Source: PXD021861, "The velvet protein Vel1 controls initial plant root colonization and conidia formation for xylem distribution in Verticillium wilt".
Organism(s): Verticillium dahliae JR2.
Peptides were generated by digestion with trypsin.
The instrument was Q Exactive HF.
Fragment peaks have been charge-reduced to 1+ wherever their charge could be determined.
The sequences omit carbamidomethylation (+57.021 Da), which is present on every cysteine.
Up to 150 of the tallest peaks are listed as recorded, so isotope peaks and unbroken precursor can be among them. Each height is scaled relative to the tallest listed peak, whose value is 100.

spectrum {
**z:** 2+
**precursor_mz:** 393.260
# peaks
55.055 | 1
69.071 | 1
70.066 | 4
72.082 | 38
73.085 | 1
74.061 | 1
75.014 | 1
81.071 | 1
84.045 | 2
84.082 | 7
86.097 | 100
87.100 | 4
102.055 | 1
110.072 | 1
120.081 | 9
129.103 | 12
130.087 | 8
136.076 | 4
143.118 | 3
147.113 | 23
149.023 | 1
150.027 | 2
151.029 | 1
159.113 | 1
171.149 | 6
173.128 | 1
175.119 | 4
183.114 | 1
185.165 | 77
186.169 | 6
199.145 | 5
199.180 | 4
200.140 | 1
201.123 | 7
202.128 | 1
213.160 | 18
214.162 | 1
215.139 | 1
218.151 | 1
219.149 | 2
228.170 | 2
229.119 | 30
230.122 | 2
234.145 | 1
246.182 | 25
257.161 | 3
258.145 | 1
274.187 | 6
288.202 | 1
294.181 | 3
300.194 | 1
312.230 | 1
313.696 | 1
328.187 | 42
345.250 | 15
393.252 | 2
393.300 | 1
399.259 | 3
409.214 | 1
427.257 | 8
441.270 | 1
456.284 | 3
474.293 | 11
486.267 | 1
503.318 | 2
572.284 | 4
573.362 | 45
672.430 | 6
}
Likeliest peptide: LVVEVVK [near certain, 99%]
Mods: none | Matched intensity: 87% | Bond coverage: 6 of 6 | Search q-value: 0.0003 | Source protein: NADH:flavin oxidoreductase/NADH oxidase N-terminal domain-containing protein (BJF96_g4945, A0A2J8DC59) | Residues: 204-210 | Organism: Verticillium dahliae | Order taken from the database: none
Annotated peaks:
ion	m/z
imm. V	72.082
imm. V isotope	73.085
imm. E-H2O	84.045
imm. K-NH3	84.082
imm. L/I	86.097
imm. L/I isotope	87.100
imm. E	102.055
y1-H2O	129.103
y1-NH3	130.087
y1	147.113
int(VV-CO)	171.149
a2	185.165
a2 isotope	186.169
int(VV)	199.145
int(VE-CO)	201.123
int(VE-CO) isotope	202.128
b2	213.160
b2 isotope	214.162
y2-H2O	228.170
int(VE)	229.119
int(VE) isotope	230.122
y2	246.182
b3	312.230
int(VVE)	328.187
y3	345.250
int(VVEV)	427.257
b4	441.270
y4-H2O	456.284
y4	474.293
y5	573.362
y6	672.430